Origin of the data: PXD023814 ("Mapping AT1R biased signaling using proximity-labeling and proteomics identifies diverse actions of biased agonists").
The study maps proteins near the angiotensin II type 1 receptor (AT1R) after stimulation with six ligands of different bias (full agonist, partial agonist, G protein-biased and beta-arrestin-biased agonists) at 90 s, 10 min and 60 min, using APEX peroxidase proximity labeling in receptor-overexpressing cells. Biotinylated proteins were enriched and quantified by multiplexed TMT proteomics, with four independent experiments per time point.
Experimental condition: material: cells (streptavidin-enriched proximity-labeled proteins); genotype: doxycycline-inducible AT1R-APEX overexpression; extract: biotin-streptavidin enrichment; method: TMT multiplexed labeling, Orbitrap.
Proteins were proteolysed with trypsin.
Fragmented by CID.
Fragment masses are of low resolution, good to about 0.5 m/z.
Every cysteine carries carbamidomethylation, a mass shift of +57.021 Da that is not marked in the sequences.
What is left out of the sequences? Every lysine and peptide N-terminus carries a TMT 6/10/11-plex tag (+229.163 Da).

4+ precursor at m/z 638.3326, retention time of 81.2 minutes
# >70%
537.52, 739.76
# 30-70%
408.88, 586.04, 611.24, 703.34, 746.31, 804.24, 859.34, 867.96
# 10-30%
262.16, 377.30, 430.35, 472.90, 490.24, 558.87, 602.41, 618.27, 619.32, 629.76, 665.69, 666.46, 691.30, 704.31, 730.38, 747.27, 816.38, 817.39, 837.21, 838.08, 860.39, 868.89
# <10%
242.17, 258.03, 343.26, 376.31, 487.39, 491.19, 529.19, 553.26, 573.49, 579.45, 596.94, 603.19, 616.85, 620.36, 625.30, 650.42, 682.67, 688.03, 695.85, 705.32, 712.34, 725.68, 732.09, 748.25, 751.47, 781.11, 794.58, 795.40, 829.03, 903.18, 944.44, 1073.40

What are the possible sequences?
- IGSSELQEFCPTILQQLDSR	99%

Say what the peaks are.
739.76 (y(12) 2+ or b(11) 2+), 537.52 (y(9) 2+ or b(8) 2+), 703.34 (b(5)), 804.24 (y(13) 2+), 408.88 (b(6) 2+), 586.04 (y(10) 2+), 867.96 (y(14) 2+), 746.31 (y(6)), 859.34 (y(7)), 618.27 (y(5)), 665.69 (y(11) 2+), 472.90 (b(7) 2+), 816.38 (b(6)), 704.31 (b(5) 13C), 691.30 (b(10) 2+), 490.24 (y(4)), 262.16 (y(2)), 817.39 (b(6) 13C), 730.38 (b(11)-H2O 2+ or y(12)-H2O 2+), 430.35 (y(7) 2+), 860.39 (y(7) 13C), 619.32 (y(5) 13C), 747.27 (y(6) 13C), 491.19 (y(4) 13C), 343.26 (b(1)), 944.44 (b(7)), 487.39 (b(3))

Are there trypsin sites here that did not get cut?
None present.